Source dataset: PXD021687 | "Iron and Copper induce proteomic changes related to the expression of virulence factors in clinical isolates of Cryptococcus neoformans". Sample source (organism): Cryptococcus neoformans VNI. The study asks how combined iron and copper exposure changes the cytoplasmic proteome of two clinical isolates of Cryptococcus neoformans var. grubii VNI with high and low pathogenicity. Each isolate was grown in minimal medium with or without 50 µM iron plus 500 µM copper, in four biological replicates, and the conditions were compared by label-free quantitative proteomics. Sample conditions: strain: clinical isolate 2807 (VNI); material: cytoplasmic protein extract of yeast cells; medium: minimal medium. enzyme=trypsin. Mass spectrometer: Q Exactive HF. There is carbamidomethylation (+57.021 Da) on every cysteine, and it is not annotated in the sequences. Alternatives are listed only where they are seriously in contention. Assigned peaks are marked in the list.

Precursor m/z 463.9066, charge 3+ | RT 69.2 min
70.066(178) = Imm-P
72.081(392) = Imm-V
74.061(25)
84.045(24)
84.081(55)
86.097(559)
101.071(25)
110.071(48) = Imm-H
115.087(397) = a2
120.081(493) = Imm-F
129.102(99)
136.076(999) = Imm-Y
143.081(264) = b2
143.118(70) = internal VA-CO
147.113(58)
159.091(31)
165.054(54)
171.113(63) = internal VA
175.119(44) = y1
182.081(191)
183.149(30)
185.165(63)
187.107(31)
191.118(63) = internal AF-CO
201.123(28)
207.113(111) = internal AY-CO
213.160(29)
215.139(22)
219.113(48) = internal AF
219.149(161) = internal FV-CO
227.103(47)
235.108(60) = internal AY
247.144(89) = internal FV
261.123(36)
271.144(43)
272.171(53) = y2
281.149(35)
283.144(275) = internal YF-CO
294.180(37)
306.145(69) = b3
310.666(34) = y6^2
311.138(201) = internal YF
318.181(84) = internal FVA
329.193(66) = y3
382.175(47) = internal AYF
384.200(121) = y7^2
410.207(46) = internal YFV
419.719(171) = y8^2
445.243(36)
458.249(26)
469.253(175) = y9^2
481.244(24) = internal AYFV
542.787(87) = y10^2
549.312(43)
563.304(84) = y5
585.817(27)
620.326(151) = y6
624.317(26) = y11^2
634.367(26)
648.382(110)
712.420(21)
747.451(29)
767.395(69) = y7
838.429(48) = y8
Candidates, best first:
  AAYFVAFGPHGPR: 0.99
Mods: none; Calculated mass: 1388.6990 Da; Precursor error: -0.7 ppm; Backbone bonds with an ion: 10 of 12; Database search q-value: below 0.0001; Organism: Cryptococcus neoformans; Precursor neutral mass: 1388.698 Da